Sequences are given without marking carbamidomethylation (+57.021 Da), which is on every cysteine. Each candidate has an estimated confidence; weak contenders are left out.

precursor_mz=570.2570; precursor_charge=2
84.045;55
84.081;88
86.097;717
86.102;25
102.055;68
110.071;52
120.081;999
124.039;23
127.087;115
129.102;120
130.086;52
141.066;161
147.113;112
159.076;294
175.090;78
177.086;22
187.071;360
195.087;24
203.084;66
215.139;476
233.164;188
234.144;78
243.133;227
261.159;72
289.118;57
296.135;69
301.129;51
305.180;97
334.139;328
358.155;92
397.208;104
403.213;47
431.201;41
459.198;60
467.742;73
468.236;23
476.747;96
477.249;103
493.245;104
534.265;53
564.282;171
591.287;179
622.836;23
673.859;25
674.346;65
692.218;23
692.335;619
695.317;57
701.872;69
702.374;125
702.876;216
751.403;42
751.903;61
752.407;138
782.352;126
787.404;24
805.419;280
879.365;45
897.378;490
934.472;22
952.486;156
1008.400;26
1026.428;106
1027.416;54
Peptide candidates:
1) LEDSMAGMGTK [firm, 99%]
PTMs: none; Molecular formula: C45H78N12O18S2; Share of listed intensity explained: 36%; Backbone bonds with an ion: 8 of 10; Species: Nezara viridula; Precursor neutral mass: 1138.499 Da; Residues the ladder does not order: G7-M8, G9-T10
Fragment matches: 84.045 [E-H2O immonium] | 84.081 [K-NH3 immonium] | 86.097 [L/I immonium] | 102.055 [E immonium] | 129.102 [y1-H2O] | 130.086 [y1-NH3] | 147.113 [y1] | 215.139 [a2] | 243.133 [b2] | 305.180 [y3] | 358.155 [b3] | 493.245 [y5] | 564.282 [y6] | 695.317 [y7] | 782.352 [y8] | 879.365 [y9-H2O] | 897.378 [y9] | 1008.400 [y10-H2O] | 1026.428 [y10]

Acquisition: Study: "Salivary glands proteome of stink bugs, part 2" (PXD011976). Taxonomy: Nezara viridula. The sample: material: salivary glands; sex and stage: mature female; extract: soluble protein extract, trypsin digest. The proteins had been digested by trypsin. The measurements were made on Q Exactive Plus.